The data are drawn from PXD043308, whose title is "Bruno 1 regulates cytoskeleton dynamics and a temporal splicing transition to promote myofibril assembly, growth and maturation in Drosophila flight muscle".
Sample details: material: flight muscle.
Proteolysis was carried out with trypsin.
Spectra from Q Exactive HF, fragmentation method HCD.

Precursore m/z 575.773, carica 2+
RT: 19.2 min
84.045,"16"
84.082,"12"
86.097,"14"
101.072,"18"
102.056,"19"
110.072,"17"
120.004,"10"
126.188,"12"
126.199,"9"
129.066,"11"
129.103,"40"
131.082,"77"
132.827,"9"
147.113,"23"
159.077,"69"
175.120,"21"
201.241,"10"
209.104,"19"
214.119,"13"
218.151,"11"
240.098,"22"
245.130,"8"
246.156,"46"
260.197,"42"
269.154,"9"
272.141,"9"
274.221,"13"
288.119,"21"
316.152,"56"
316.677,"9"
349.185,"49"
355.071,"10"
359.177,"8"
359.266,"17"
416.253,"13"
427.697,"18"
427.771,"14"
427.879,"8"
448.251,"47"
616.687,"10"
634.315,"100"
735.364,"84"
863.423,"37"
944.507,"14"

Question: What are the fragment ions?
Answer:
175.120 y1
349.185 y3
448.251 y4
634.315 y6
735.364 y7
863.423 y8
159.077 b2
288.119 b3
359.177 y7-18^2+
131.082 a2
316.152 int EVS
84.045 immonium E-18
101.072 immonium Q
102.056 immonium E

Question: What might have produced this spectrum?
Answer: SAEQTGEVSSR (99%)

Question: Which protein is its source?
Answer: GH25986p (knon, Q8MSH2), residues 684 to 694.

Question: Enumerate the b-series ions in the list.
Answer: b2 and b3.